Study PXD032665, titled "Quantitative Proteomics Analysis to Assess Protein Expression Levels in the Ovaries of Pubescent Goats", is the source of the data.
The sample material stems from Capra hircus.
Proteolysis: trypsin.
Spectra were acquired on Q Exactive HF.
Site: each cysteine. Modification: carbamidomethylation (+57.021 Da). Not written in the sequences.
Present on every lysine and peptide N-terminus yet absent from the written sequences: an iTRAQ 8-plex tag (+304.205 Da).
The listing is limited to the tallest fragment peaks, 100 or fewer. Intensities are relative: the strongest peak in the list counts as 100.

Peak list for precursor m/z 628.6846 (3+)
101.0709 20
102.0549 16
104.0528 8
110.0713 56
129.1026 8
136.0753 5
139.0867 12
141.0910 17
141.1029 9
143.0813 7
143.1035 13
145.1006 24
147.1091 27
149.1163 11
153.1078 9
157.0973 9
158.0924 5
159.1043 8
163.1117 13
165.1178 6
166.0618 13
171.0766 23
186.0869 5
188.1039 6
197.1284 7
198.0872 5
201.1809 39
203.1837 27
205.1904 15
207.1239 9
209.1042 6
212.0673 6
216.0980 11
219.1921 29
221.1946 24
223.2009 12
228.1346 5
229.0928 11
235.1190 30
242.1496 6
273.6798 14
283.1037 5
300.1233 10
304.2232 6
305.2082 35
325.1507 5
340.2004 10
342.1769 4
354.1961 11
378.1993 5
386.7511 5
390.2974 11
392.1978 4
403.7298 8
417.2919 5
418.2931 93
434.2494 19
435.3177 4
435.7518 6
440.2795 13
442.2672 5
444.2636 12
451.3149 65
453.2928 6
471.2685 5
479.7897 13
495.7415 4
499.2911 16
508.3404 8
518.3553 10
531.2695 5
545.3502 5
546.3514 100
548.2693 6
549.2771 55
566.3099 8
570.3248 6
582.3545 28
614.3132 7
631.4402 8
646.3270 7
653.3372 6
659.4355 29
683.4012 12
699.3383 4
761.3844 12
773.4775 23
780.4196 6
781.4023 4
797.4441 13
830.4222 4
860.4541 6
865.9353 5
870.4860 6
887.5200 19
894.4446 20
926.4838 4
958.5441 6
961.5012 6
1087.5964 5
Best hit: IQINNAENTMK (prob. 99%)
Modified residues: only the fixed ones
Formula: C66[13C]14H138N22[15N]2O25S
Calculated mass: 1883.0396 Da
Mass error: -4.0 ppm
Share of listed intensity explained: 36%
Bonds covered: 10 of 10
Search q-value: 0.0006
Source protein: Laminin subunit alpha-4 (LAMA4, A0A452FAG1)
Position in protein: 337-347
Protein's organism: Capra hircus
Measured neutral mass: 1883.032 Da
Assigned peaks: 451.3149 = y1, 582.3545 = y2, 683.4012 = y3, 797.4441 = y4, 926.4838 = y5, 418.2931 = b1, 546.3514 = b2, 659.4355 = b3, 773.4775 = b4, 887.5200 = b5, 1087.5964 = b7, 780.4196 = y4-NH3, 870.4860 = b5-NH3, 390.2974 = a1, 518.3553 = a2, 631.4402 = a3, 342.1769 = int(INN), 101.0709 = Q immonium, 102.0549 = E immonium, 104.0528 = M immonium, 305.2082 = whole tag